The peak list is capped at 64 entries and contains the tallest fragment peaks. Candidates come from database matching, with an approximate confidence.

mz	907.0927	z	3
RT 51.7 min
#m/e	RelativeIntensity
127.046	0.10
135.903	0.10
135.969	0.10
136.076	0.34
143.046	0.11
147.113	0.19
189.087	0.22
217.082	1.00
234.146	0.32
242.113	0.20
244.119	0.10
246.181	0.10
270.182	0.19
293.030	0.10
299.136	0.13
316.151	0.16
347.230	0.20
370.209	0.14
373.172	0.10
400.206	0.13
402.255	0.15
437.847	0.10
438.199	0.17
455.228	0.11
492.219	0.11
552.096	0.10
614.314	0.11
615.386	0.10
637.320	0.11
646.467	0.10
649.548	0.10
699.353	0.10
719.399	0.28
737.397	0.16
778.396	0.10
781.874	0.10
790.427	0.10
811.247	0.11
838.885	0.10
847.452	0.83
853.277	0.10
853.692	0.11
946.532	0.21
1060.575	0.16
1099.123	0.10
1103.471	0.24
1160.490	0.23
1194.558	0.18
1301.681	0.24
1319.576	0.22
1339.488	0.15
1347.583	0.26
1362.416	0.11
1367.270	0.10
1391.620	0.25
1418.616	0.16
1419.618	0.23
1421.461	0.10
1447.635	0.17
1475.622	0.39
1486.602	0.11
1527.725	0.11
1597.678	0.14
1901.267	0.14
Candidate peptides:
- SEVPERPNN[+0.9840]C[+57.0215]YAGPSNVGAGSLDISK	85%
- SEVPERPN[+0.9840]NC[+57.0215]YAGPSNVGAGSLDISK	15%
Molecular formula: C113H179N33O43S
Intensity explained: 56%
Cleavages seen: 14 of 25
Precursor neutral mass: 2718.256 Da
Assignments (first sequence): y1 147.113; y2 234.146; y3 347.230; y7 719.399; y8 790.427; y9 847.452; y10 946.532; y11 1060.575; y14 1301.681; b2 217.082; b3 316.151; b8^2+ 455.228; b11 1347.583; b12 1418.616; b13 1475.622; y13-17^2+ 614.314; a2 189.087; a11 1319.576; a13 1447.635; internal GPS 242.113; internal PSN 299.136; internal GSLD 373.172; immonium Y 136.076; b12 iso1 1419.618

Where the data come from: Species: Homo sapiens. Conditions of this sample: clinical group: histologically normal; time: adult; material: frontal cortex; extract: basic reversed-phase peptide fractionation; method: basic reversed-phase fractionation, LTQ Orbitrap Elite; fraction: 01. Proteins were cut into peptides with trypsin. The fragmentation method was HCD.